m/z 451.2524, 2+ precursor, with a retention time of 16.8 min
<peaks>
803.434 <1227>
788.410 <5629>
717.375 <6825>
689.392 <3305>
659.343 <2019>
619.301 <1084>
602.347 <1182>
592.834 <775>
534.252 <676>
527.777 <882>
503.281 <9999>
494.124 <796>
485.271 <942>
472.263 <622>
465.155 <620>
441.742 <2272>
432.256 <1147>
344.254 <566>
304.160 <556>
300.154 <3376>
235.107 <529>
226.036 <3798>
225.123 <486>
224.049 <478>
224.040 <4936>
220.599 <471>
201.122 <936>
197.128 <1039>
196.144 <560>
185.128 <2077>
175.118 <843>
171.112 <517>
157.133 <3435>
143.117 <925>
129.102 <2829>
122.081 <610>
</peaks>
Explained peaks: 503.281: y5+, 602.347: y6+ +V, 717.375: y7+ +D, 788.410: y8+ +A, 185.128: b2+ +LA, 300.154: b3+ +D, 129.102: y1-H2O+, 201.122: y2-NH3+, 485.271: y5-H2O+, 157.133: a2+, 197.128: internal VP
Best candidate: LADVPSTAK
Reliability: 0.99
Chemical formula: C39H68N10O14
Monoisotopic mass: 900.4916 Da
Matched intensity: 55%
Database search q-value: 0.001
Protein: Uncharacterized protein (SS50377_15844, V6LU37)
Species: Spironucleus salmonicida
Measured neutral mass: 900.490 Da

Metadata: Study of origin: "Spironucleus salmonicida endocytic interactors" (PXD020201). The sample under study is from Spironucleus salmonicida. Sample details: extract: native anti-HA co-immunoprecipitation eluate. Protein cleavage by trypsin. The instrument in this experiment was Orbitrap Fusion Lumos.